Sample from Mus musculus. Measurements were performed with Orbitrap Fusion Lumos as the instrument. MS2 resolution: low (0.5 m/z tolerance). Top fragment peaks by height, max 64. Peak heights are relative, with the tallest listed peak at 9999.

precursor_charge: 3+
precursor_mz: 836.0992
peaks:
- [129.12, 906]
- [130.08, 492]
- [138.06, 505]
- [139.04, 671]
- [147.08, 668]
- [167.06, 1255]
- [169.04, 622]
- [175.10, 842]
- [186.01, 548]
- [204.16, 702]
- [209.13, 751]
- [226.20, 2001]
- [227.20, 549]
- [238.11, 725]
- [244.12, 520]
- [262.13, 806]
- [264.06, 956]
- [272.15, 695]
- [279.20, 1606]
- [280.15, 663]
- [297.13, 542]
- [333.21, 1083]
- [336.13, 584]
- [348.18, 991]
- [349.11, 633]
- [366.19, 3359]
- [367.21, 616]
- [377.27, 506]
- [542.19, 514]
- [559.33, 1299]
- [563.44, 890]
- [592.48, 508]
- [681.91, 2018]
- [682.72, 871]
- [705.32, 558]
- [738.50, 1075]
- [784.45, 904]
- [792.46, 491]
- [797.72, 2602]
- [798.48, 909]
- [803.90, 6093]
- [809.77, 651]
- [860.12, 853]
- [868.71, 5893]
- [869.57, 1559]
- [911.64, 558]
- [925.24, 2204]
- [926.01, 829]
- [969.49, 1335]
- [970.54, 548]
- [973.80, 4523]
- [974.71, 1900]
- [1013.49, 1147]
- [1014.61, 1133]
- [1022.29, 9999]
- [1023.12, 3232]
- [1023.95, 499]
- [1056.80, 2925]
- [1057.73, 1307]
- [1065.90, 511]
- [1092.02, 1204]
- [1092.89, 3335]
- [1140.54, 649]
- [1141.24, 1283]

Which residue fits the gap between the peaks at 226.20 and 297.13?
A residue mass of 71.04, that of alanine (A), matches the observed gap of 70.93.

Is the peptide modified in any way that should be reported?
Yes, record phosphorylation on S4.

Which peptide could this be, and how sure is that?
KPAS(ph)PPLPAGQQERPSLIPETGR
How sure: high

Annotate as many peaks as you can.
| m/z | ion |
|---|---|
| 167.06 | y3²⁺ |
| 175.10 | y1 |
| 209.13 | b2-NH3 |
| 226.20 | b2 |
| 279.20 | b3-H2O |
| 297.13 | b3 |
| 333.21 | y3 |
| 366.19 | b4-H3PO4 |
| 367.21 | b4-H3PO4+i |
| 559.33 | y5 |
| 681.91 | y19³⁺ |
| 784.45 | y14²⁺ |
| 803.90 | p-H3PO4³⁺ |
| 868.71 | y16²⁺ |
| 925.24 | y17²⁺ |
| 969.49 | y9 |
| 970.54 | y9+i |
| 973.80 | y18²⁺ |
| 1022.29 | y19²⁺ |
| 1056.80 | y20-H3PO4²⁺ |
| 1092.02 | y21-H3PO4²⁺ |
| 1140.54 | y22-H3PO4²⁺ |
| 1141.24 | y21²⁺ |

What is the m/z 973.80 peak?
The peak at m/z 973.80 belongs to y18²⁺, i.e. the last 18 residues (PLPAGQQERPSLIPETGR), charge 2+.

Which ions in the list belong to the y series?
y1, y3, y5, y9, y14, y16, y17, y18, y19 and y21.

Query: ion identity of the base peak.
m/z 1022.29 is labelled y19²⁺, which refers to the last 19 residues (PPLPAGQQERPSLIPETGR), charge 2+.

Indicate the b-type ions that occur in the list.
b2 and b3.